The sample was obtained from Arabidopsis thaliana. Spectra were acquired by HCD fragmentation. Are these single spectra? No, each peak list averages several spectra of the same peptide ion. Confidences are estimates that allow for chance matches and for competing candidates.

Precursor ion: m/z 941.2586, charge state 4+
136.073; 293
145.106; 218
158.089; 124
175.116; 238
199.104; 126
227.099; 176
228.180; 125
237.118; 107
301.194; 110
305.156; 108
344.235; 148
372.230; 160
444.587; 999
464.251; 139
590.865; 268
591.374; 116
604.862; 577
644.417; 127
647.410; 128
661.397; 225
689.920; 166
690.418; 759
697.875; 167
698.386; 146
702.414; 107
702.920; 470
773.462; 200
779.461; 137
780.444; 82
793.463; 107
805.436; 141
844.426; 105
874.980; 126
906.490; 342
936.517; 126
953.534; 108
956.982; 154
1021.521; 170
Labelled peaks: y1+ +R 175.116, y4+ +AAF 464.251, y6+ +IL 690.418, y7+ +D 805.436, y8+ +T 906.490, y9+ +D 1021.521, y11++ +TK[iTRAQ4plex] 697.875, y15++ 956.982, b3+ +[iTRAQ4plex]-AGV 372.230, b4+ +K[iTRAQ4plex] 644.417, b5+ +E 773.462, b6+ +Y 936.517, b7++ +K[iTRAQ4plex] 604.862, b8++ +L 661.397, b10++ +TY 793.463, b11++ +Y 874.980, y1-NH3+ 158.089, y2-NH3+ 305.156, b9-H2O++ 702.920, a3+ 344.235, internal TP 199.104, internal PE 227.099, immonium Y 136.073, intact tag 145.106, y11++ iso1 698.386
Top hit: [iTRAQ4plex]-AGVK[iTRAQ4plex]EYK[iTRAQ4plex]LTYYTPEYETK[iTRAQ4plex]DTDILAAFR [confident]
Modified residues: an iTRAQ 4-plex tag on the N-terminus, an iTRAQ 4-plex tag on K4, an iTRAQ 4-plex tag on K7 and an iTRAQ 4-plex tag on K18; Calculated mass: 3761.0051 Da; Backbone bonds with an ion: 16 of 26; Organism: Arabidopsis thaliana